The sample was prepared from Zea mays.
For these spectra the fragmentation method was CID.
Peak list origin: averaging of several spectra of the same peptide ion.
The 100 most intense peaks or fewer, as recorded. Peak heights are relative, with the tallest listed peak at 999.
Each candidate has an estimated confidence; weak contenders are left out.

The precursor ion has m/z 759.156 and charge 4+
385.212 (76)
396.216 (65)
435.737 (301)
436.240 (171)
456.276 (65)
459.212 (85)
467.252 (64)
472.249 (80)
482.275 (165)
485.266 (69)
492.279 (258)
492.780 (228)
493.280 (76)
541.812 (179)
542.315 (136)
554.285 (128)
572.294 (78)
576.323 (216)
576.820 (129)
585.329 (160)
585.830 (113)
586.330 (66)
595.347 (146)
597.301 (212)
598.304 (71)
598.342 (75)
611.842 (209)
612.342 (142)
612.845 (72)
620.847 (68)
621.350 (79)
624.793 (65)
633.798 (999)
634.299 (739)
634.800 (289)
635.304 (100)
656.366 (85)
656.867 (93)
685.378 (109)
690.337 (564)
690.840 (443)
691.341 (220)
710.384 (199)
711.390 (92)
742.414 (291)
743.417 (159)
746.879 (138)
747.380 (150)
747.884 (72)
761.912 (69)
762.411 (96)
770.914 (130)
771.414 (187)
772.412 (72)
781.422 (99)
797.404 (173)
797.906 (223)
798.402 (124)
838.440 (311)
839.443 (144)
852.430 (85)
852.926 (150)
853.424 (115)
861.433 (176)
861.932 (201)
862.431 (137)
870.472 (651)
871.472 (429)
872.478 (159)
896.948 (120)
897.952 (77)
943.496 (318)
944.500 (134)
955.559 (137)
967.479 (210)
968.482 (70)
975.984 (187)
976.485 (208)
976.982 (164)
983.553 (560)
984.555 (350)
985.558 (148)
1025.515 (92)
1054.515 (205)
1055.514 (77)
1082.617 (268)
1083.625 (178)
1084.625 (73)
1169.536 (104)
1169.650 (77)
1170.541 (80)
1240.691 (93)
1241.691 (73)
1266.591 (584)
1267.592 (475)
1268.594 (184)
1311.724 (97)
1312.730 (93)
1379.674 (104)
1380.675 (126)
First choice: VERPLFQLVSAAQ[Deamidated]TILPDSEGAIDGHLR
How sure: 0.99
Formula: C134H217N37O43
Fragment ions: 597.301 y_5, 710.384 y_6, 781.422 y_7, 838.440 y_8, 967.479 y_9, 1054.515 y_10, 1169.536 y_11, 1266.591 y_12, 633.798 y_12^2+, 1379.674 y_13, 690.337 y_13^2+, 746.879 y_14^2+, 797.404 y_15^2+, 385.212 b_3, 595.347 b_5, 742.414 b_6, 870.472 b_7, 435.737 b_7^2+, 983.553 b_8, 492.279 b_8^2+, 1082.617 b_9, 541.812 b_9^2+, 1169.650 b_10, 585.329 b_10^2+, 1240.691 b_11, 620.847 b_11^2+, 1311.724 b_12, 656.366 b_12^2+, 771.414 b_14^2+, 624.793 y_12-18^2+, 852.926 y_16-18^2+, 576.323 b_10-18^2+, 611.842 b_11-18^2+, 762.411 b_14-18^2+, 955.559 a_8, 436.240 b_7^2+ isotope, 492.780 b_8^2+ isotope, 493.280 b_8^2+ 2nd isotope, 542.315 b_9^2+ isotope, 576.820 b_10-18^2+ isotope, 585.830 b_10^2+ isotope, 586.330 b_10^2+ 2nd isotope, 598.304 y_5 isotope, 612.342 b_11-18^2+ isotope, 612.845 b_11-18^2+ 2nd isotope, 621.350 b_11^2+ isotope, 634.299 y_12^2+ isotope, 634.800 y_12^2+ 2nd isotope, 635.304 y_12^2+ 3rd isotope, 656.867 b_12^2+ isotope, 690.840 y_13^2+ isotope, 691.341 y_13^2+ 2nd isotope, 711.390 y_6 isotope, 743.417 b_6 isotope, 747.380 y_14^2+ isotope, 747.884 y_14^2+ 2nd isotope, 797.906 y_15^2+ isotope, 798.402 y_15^2+ 2nd isotope, 839.443 y_8 isotope, 853.424 y_16-18^2+ isotope, 871.472 b_7 isotope, 872.478 b_7 2nd isotope, 968.482 y_9 isotope, 984.555 b_8 isotope, 985.558 b_8 2nd isotope, 1055.514 y_10 isotope, 1083.625 b_9 isotope, 1084.625 b_9 2nd isotope, 1170.541 y_11 isotope, 1241.691 b_11 isotope, 1267.592 y_12 isotope, 1268.594 y_12 2nd isotope, 1312.730 b_12 isotope, 1380.675 y_13 isotope